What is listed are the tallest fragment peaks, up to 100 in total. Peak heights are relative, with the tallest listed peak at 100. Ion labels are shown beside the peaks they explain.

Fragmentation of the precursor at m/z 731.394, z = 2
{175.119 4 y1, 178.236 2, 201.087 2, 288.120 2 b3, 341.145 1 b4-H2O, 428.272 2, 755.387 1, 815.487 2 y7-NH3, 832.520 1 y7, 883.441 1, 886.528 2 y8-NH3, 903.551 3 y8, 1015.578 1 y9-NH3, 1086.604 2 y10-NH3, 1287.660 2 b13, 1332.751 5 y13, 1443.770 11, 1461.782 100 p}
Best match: ESAAAEAFAVALRR (good)
Modified residues: none
Bond coverage: 5 of 13
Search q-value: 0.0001
Precursor neutral mass: 1460.773 Da

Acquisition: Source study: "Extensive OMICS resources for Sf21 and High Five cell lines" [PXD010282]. The study's record names Spodoptera frugiperda and Trichoplusia ni. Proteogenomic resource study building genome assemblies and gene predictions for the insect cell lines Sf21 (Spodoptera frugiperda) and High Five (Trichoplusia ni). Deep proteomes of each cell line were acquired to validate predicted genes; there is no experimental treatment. Experimental condition: strain: High Five; material: cells; extract: tryptic peptides, high pH reversed-phase prefractionated; method: MaxQuant Andromeda peak list, HCD FTMS. Enzyme used for proteolysis: trypsin. Fragment m/z values are singly charged equivalents where a charge could be assigned, and as recorded otherwise.